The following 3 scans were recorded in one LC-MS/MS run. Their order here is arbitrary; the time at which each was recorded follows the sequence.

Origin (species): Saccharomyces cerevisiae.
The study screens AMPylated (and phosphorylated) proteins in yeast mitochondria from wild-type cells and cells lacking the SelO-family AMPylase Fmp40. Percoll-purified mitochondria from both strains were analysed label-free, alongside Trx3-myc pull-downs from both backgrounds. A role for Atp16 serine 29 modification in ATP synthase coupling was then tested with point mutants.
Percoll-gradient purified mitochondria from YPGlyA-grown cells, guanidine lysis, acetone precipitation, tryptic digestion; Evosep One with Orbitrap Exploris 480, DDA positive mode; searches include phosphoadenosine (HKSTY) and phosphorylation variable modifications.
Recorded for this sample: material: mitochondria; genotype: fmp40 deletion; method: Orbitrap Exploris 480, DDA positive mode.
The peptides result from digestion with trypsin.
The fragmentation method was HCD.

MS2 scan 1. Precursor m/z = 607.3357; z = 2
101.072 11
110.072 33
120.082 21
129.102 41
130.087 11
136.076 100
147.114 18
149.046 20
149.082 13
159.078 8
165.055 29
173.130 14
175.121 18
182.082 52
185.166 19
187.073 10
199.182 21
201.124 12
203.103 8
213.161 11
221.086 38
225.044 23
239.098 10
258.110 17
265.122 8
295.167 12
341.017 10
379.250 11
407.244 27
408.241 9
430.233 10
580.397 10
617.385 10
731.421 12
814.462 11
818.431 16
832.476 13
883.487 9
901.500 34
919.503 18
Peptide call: LVGHPINTSLY
Estimated probability: 99%
What each peak is: y1 at 182.082, y2 at 295.167, b2 at 213.161, b4 at 407.244, b6 at 617.385, b7 at 731.421, b8 at 832.476, b9 at 919.503, b8-H2O at 814.462, b9-H2O at 901.500, a2 at 185.166, a4 at 379.250, int(SL-CO) at 173.130, int(SL) at 201.124, H immonium at 110.072, Y immonium at 136.076
Retention time: 39.1 min

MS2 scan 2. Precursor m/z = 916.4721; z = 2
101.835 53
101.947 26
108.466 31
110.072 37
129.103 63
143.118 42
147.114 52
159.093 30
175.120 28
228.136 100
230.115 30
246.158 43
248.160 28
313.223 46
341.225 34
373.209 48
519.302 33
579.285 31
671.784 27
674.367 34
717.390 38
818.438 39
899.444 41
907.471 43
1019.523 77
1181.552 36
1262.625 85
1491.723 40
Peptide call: GLGLTQGWSNTNNLQTK
Estimated probability: 99%
What each peak is: y1 at 147.114, y2 at 248.160, y6 at 717.390, y7 at 818.438, y9 at 1019.523, y11 at 1262.625, y13 at 1491.723, b3 at 228.136, b4 at 341.225, y1-H2O at 129.103, a2 at 143.118, a4 at 313.223, precursor-H2O++ at 907.471, int(TQ) at 230.115, W immonium at 159.093
Retention time: 46.7 min

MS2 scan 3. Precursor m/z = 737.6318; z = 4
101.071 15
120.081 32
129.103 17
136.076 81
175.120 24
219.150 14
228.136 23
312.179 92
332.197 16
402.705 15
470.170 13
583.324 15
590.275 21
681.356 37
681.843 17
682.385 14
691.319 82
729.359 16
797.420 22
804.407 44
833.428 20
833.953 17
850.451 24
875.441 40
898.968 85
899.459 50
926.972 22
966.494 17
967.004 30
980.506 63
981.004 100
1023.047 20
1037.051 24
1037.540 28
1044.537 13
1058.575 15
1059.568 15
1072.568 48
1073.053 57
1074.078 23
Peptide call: ERPVTVN(+0.98)GQIVSRPMMYLALTYDHR
Estimated probability: 98%
What each peak is: y1 at 175.120, y2 at 312.179, y4 at 590.275, y5 at 691.319, y6 at 804.407, y6++ at 402.705, y7 at 875.441, y15++ at 926.972, b5 at 583.324, b6 at 682.385, b7 at 797.420, b16++ at 898.968, b17++ at 980.506, b18++ at 1037.051, b19++ at 1072.568, Q immonium at 101.071, Y immonium at 136.076, b17++ isotope at 981.004
Retention time: 62.3 min